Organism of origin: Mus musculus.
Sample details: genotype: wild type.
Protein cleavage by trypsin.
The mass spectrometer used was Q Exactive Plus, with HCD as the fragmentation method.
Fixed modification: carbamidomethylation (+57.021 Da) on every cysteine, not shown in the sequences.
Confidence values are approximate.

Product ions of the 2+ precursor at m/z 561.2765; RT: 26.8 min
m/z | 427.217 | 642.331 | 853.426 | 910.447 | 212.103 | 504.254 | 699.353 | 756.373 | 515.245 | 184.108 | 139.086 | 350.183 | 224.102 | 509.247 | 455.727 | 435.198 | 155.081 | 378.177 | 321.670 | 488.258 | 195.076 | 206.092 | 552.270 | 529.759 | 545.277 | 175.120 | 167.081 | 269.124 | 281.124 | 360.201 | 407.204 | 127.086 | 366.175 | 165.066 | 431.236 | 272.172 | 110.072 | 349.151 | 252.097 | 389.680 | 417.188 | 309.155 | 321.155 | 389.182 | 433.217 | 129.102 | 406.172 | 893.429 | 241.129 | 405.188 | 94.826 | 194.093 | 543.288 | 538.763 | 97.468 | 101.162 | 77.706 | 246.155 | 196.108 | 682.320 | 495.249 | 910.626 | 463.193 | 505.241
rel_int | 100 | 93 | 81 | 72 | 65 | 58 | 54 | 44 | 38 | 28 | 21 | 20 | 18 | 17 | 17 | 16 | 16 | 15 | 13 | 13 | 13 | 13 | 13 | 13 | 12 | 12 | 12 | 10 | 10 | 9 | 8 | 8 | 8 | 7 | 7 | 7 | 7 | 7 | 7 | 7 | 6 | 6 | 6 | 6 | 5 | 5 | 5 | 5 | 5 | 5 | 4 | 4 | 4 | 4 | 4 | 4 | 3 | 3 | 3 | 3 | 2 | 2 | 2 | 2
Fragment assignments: -
First choice: none found
Measured neutral mass: 1120.538 Da